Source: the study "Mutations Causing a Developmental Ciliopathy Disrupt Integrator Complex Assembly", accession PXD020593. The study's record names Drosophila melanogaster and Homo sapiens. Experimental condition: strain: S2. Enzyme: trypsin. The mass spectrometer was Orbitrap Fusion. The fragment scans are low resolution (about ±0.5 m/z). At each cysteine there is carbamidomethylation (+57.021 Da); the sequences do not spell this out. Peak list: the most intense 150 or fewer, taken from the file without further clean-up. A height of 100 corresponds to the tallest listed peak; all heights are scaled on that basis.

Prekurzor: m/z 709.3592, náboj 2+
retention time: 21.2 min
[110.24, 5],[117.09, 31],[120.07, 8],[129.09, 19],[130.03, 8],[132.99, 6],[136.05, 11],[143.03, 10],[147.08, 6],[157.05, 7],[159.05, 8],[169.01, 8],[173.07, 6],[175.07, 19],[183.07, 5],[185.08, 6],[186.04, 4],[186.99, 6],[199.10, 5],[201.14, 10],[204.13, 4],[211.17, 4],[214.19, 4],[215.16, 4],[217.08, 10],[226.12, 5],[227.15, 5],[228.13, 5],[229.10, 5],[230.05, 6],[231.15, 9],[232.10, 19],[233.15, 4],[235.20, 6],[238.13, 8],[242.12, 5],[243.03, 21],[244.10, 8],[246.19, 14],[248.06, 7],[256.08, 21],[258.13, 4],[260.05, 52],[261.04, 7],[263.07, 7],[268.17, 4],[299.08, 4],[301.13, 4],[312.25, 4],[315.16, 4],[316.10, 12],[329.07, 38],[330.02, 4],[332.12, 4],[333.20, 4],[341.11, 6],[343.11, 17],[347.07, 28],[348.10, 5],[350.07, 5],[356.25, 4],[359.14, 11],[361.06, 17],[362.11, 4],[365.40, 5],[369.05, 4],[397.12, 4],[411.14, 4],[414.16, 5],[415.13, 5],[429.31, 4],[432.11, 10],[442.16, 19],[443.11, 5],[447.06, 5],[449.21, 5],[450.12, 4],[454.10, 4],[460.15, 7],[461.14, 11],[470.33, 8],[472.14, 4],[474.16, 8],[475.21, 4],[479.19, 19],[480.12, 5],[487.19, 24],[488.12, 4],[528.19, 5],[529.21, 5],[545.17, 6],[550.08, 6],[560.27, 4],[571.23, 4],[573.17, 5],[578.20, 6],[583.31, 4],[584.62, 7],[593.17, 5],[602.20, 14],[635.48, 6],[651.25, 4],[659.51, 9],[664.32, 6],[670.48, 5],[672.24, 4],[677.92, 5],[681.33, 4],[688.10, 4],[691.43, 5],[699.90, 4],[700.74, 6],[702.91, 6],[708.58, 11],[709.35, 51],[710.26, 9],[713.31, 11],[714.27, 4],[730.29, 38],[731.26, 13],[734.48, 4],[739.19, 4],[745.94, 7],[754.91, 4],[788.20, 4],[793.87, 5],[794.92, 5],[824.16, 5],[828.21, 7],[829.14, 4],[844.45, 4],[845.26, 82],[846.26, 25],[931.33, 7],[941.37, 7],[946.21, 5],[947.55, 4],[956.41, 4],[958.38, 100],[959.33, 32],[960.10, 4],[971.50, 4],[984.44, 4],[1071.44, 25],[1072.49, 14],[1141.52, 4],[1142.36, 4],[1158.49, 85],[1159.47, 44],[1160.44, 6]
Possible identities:
* VCSILDQDQLAR | very strong
Chemical formula: C58H100N18O21S
Mass error: +0.5 ppm
Backbone bonds with an ion: 10 of 11
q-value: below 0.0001
Neutral mass: 1416.704 Da
Peak labels: [(175.07, "y(1)"), (246.19, "y(2)"), (359.14, "y(3)"), (487.19, "y(4)"), (602.20, "y(5)"), (730.29, "y(6)"), (845.26, "y(7)"), (958.38, "y(8)"), (1071.44, "y(9)"), (1158.49, "y(10)"), (260.05, "b(2)"), (347.07, "b(3)"), (460.15, "b(4)"), (573.17, "b(5)"), (931.33, "b(8)"), (157.05, "y(1)-H2O"), (341.11, "y(3)-H2O"), (713.31, "y(6)-NH3"), (941.37, "y(8)-NH3"), (1141.52, "y(10)-NH3"), (243.03, "b(2)-NH3"), (329.07, "b(3)-H2O"), (442.16, "b(4)-H2O"), (232.10, "a(2)"), (432.11, "a(4)"), (545.17, "a(5)"), (443.11, "b(4)-H2O iso1"), (488.12, "y(4) iso1"), (714.27, "y(6)-NH3 iso1"), (731.26, "y(6) iso1"), (846.26, "y(7) iso1"), (959.33, "y(8) iso1"), (1072.49, "y(9) iso1"), (1159.47, "y(10) iso1")]